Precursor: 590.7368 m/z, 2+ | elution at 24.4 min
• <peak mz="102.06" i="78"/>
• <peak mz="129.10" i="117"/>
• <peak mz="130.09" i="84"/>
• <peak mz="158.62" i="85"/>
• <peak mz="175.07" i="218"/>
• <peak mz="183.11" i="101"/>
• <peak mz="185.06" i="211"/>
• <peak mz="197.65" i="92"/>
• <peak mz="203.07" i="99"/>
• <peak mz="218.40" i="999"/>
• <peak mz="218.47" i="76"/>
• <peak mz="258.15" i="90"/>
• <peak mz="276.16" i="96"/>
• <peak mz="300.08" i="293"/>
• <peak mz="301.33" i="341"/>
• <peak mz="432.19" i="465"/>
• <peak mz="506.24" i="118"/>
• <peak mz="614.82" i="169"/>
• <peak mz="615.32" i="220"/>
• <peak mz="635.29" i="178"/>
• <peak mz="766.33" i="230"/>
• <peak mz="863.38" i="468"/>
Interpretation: DSDPMETEEK
ID confidence: 0.99
Also possible: none close
Intensity explained: 57%; Cleavages seen: 6 of 9; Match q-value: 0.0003; Precursor neutral mass: 1179.459 Da; Order not shown by the fragments: D1-S2, T7-E8, E9-K10
Ion assignments: 102.06 = imm. E | 129.10 = y1-H2O | 130.09 = y1-NH3 | 175.07 = a2 | 185.06 = b2-H2O | 203.07 = b2 | 258.15 = y2-H2O | 276.16 = y2 | 300.08 = b3-H2O | 432.19 = y7++ | 506.24 = y4 | 635.29 = y5 | 766.33 = y6 | 863.38 = y7

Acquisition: Organism of origin: Mus musculus. Sample conditions: strain: C57BL/10J; extract: SDS lysate, MED FASP LysC and trypsin digest. Proteolysis: trypsin. The instrument was Q Exactive HF, and the fragmentation method was HCD.